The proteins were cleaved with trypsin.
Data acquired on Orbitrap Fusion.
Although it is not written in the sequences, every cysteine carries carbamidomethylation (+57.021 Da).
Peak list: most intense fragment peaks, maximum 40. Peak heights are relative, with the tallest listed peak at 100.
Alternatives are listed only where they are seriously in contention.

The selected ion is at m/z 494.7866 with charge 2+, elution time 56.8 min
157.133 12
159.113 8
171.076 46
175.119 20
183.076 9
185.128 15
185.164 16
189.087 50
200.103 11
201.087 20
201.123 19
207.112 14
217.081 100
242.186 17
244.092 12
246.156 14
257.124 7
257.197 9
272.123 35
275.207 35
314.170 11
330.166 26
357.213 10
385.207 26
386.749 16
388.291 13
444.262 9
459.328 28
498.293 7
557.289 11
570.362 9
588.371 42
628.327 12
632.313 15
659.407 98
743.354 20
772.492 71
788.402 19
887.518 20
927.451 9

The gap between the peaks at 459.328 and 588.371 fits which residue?
The match is glutamate (E): gap 129.043, residue mass 129.043.

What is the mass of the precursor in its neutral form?
The neutral mass is 987.559 Da, from (m/z − 1.00728) × 2.

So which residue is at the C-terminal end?
Lysine, K.

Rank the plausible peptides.
TDLAEALKK
Conf.: very strong, 99%
Could also be: none

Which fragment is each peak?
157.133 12 internal LA-CO
159.113 8 ?
171.076 46 ?
175.119 20 ?
183.076 9 internal AE-H2O
185.128 15 internal LA
185.164 16 ?
189.087 50 a2
200.103 11 ?
201.087 20 internal AE
201.123 19 ?
207.112 14 ?
217.081 100 b2
242.186 17 internal LK
244.092 12 ?
246.156 14 ?
257.124 7 ?
257.197 9 y2-H2O
272.123 35 internal AEA
275.207 35 y2
314.170 11 internal LAE
330.166 26 b3
357.213 10 ?
385.207 26 internal LAEA
386.749 16 y7++
388.291 13 y3
444.262 9 y8++
459.328 28 y4
498.293 7 ?
557.289 11 ?
570.362 9 y5-H2O
588.371 42 y5
628.327 12 ?
632.313 15 ?
659.407 98 y6
743.354 20 ?
772.492 71 y7
788.402 19 ?
887.518 20 y8
927.451 9 ?

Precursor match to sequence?
With a calculated m/z of 494.7873, the error comes to -1.4 ppm.

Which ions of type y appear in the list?
y2, y3, y4, y5, y6, y7 and y8.

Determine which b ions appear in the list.
b2 and b3.

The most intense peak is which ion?
That peak, m/z 217.081, is b2: the first 2 residues (TD), charge 1+.